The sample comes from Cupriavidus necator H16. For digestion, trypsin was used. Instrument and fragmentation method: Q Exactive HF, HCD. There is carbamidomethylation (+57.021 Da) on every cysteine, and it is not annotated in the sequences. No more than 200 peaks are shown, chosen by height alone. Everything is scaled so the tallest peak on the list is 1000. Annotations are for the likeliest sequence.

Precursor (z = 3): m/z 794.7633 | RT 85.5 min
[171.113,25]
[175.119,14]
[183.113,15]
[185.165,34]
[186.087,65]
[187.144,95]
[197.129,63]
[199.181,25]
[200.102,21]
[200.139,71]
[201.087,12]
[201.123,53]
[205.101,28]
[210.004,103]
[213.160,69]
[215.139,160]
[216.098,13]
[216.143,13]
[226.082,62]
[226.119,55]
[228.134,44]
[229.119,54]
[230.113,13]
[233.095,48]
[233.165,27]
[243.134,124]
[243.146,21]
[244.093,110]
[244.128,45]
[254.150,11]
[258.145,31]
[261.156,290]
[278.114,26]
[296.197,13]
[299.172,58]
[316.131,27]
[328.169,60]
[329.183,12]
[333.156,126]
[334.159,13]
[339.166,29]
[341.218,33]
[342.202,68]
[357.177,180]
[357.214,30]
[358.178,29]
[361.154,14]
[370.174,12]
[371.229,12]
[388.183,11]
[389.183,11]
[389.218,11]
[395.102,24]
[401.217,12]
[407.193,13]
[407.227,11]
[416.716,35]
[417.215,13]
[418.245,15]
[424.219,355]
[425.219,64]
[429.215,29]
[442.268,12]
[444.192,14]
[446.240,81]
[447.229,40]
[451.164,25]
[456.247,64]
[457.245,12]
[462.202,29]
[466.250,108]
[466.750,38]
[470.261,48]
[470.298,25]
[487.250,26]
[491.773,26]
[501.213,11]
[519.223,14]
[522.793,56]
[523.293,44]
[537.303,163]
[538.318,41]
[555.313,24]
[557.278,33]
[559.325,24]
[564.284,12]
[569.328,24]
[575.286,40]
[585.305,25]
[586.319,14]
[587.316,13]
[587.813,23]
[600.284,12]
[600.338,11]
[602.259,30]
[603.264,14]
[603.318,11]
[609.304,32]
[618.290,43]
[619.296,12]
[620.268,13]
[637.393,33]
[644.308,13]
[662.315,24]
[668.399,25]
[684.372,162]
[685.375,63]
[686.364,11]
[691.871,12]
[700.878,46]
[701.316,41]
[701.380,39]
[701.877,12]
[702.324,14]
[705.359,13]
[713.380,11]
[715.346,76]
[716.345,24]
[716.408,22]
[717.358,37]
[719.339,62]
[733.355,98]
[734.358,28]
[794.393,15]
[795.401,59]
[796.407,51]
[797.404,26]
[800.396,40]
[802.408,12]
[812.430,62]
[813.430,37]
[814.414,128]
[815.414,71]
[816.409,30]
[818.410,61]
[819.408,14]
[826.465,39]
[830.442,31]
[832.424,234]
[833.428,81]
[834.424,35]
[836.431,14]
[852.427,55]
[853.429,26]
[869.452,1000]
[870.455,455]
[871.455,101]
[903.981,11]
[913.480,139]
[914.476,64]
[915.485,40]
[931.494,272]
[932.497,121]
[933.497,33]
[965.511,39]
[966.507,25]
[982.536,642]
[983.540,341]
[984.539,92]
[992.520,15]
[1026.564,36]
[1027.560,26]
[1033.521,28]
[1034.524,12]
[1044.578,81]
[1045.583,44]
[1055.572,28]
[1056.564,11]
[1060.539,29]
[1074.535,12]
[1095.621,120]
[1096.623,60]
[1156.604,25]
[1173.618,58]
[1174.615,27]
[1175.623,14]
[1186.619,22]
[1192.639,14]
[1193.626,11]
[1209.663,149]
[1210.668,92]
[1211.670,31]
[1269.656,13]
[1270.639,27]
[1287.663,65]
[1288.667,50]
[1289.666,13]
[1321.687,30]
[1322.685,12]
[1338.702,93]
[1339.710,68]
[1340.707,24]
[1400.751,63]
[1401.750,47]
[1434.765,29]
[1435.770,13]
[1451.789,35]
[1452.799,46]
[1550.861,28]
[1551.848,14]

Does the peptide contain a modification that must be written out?
None to report.

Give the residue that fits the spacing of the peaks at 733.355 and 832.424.
The residue mass of valine (V) is 99.068, which matches the gap of 99.069.

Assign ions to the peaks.
261.156 [y2 +NK]; 424.219 [y3 +Y]; 537.303 [y4 +L]; 684.372 [y5 +F]; 812.430 [y6 +Q]; 869.452 [y7 +G]; 982.536 [y8 +I]; 491.773 [y8 2+]; 1095.621 [y9 +L]; 1209.663 [y10 +N]; 1338.702 [y11 +E]; 1451.789 [y12 +L]; 1550.861 [y13 +V]; 215.139 [b2 +IT]; 447.229 [b4 +MT]; 575.286 [b5 +Q]; 662.315 [b6 +S]; 733.355 [b7 +A]; 832.424 [b8 +V]; 931.494 [b9 +V]; 1044.578 [b10 +L]; 1173.618 [b11 +E]; 1287.663 [b12 +N]; 1400.751 [b13 +L]; 243.146 [y2-H2O]; 244.128 [y2-NH3]; 407.193 [y3-NH3]; 852.427 [y7-NH3]; 965.511 [y8-NH3]; 1192.639 [y10-NH3]; 1321.687 [y11-NH3]; 1434.765 [y12-NH3]; 197.129 [b2-H2O]; 328.169 [b3-H2O]; 429.215 [b4-H2O]; 557.278 [b5-H2O]; 644.308 [b6-H2O]; 715.346 [b7-H2O]; 814.414 [b8-H2O]; 913.480 [b9-H2O]; 1026.564 [b10-H2O]; 1269.656 [b12-H2O]; 1270.639 [b12-NH3]; 187.144 [a2]; 705.359 [a7]; 171.113 [int(AV)]; 185.165 [int(VL-CO)]; 186.087 [int(GQ)]; 200.139 [int(NL-CO)]; 205.101 [int(TM-CO)]; 213.160 [int(VL)]; 216.098 [int(QS)]; 226.082 [int(EN-H2O)]; 228.134 [int(NL)]; 230.113 [int(TQ)]; 233.095 [int(TM)]; 243.134 [int(LE)]; 244.093 [int(EN)]; 258.145 [int(SAV)]; 278.114 [int(YN)]; 299.172 [int(IGQ)]; 333.156 [int(GQF)]; 339.166 [int(LEN-H2O)]; 341.218 [int(NLI)]; 342.202 [int(VLE)]; 357.177 [int(LEN)]; 357.214 [int(SAVV)]; 361.154 [int(MTQ)]; 388.183 [int(TQSA)]; 389.218 [int(QFL)]; 446.240 [int(IGQF)]; 456.247 [int(VLEN)]; 462.202 [int(TMTQ)]; 470.261 [int(LENL)]; 216.143 [b2 13C]; 334.159 [int(GQF) 13C]; 358.178 [int(LEN) 13C]; 425.219 [y3 13C]; 685.375 [y5 13C]; 716.345 [b7-H2O 13C]; 734.358 [b7 13C]; 813.430 [y6 13C]; 815.414 [b8-H2O 13C]; 833.428 [b8 13C]; 834.424 [b8 13C2]; 853.429 [y7-NH3 13C]; 870.455 [y7 13C]; 871.455 [y7 13C2]; 914.476 [b9-H2O 13C]; 915.485 [b9-H2O 13C2]; 932.497 [b9 13C]; 933.497 [b9 13C2]; 966.507 [y8-NH3 13C]; 983.540 [y8 13C]; 984.539 [y8 13C2]; 1027.560 [b10-H2O 13C]; 1045.583 [b10 13C]; 1096.623 [y9 13C]; 1174.615 [b11 13C]; 1175.623 [b11 13C2]; 1210.668 [y10 13C]; 1211.670 [y10 13C2]; 1288.667 [b12 13C]; 1289.666 [b12 13C2]; 1322.685 [y11-NH3 13C]; 1339.710 [y11 13C]; 1340.707 [y11 13C2]; 1401.750 [b13 13C]; 1435.770 [y12-NH3 13C]; 1452.799 [y12 13C]

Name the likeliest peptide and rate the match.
{"ITMTQSAVVLENLIGQFLYNK": "99%"}

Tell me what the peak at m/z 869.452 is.
For m/z 869.452, the assignment is y7: the last 7 residues (GQFLYNK), charge 1+.

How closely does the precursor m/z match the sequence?
With a calculated m/z of 794.7628, the error comes to +0.7 ppm.